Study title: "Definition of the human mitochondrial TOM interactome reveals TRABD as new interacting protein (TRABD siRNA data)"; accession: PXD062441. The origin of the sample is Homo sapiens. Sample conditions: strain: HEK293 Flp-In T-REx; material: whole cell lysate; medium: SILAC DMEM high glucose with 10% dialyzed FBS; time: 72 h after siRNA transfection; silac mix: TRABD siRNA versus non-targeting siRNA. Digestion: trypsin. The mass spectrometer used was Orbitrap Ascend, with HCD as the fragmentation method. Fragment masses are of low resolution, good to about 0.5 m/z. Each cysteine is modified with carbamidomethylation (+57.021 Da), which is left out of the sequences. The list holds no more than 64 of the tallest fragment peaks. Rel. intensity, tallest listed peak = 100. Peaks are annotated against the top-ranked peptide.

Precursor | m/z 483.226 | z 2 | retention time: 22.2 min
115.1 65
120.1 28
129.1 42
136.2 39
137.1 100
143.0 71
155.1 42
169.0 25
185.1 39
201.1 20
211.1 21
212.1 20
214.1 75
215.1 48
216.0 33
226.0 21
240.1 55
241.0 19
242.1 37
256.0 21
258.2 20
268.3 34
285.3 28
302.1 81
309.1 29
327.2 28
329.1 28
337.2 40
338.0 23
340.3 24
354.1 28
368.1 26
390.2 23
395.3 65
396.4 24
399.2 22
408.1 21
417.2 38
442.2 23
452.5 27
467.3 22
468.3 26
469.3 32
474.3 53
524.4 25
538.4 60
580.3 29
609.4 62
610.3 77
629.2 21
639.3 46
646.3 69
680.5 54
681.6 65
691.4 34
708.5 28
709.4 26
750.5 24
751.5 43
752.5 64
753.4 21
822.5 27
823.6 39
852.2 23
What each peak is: 120.1 [F immonium], 136.2 [Y immonium], 137.1 [y1-H2O], 155.1 [y1], 240.1 [b2-NH3], 302.1 [y2], 368.1 [b3-H2O], 399.2 [y3-H2O], 417.2 [y3], 474.3 [p-H2O++], 580.3 [y4]
Interpretation: QQEYDFK[+8.0142]
Probability: 99%
Alternative assignments: nothing close
Modified residues: a heavy SILAC label on K7
Elemental formula: C37[13C]6H60N8[15N]2O15
Protein: Lamin-B2 (LMNB2, Q03252)
Residues: 249-255
Organism: Homo sapiens
Observed mass: 964.437 Da
Order not shown by the fragments: Q1-E3